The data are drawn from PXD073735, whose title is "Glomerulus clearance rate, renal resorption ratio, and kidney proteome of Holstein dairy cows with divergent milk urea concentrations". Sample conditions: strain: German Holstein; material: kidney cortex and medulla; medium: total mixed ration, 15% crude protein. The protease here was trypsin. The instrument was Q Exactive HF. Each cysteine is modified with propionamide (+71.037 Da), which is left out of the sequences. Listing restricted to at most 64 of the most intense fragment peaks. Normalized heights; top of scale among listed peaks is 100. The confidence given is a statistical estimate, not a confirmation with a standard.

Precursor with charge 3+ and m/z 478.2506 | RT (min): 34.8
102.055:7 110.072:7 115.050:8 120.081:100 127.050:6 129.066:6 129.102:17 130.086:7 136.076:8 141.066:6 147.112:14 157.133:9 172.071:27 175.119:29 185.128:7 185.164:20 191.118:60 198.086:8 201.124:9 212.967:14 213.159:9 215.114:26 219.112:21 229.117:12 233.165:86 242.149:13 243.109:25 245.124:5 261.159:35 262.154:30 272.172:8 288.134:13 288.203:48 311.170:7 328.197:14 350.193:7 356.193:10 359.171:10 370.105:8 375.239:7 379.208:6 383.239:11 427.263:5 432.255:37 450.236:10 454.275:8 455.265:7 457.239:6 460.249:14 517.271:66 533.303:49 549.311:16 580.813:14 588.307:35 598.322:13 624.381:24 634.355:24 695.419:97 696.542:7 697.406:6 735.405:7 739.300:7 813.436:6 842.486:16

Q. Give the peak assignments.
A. 102.06 imm(E); 115.05 b(2); 172.07 b(3); 175.12 y(1); 215.11 a(4); 242.15 int. GAL; 243.11 b(4); 245.12 y(2)-NH3; 262.15 y(2); 328.20 a(5); 356.19 b(5); 375.24 y(3); 432.26 y(4); 455.27 b(6); 533.30 y(5); 634.36 y(6); 735.41 y(7)

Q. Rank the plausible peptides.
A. GGGALVENTTTGLSR
Chance of being right: 99%

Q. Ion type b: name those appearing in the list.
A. b2, b3, b4, b5 and b6.

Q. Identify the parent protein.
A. N-acetyltaurine hydrolase (PTER, A6QLJ8), residues 91 to 105.

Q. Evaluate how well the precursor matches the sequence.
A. The error is -1.3 ppm, given a calculated m/z of 478.2512.

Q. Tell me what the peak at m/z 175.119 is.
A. The peak at m/z 175.119 belongs to y(1), i.e. the last residue (R), charge 1+.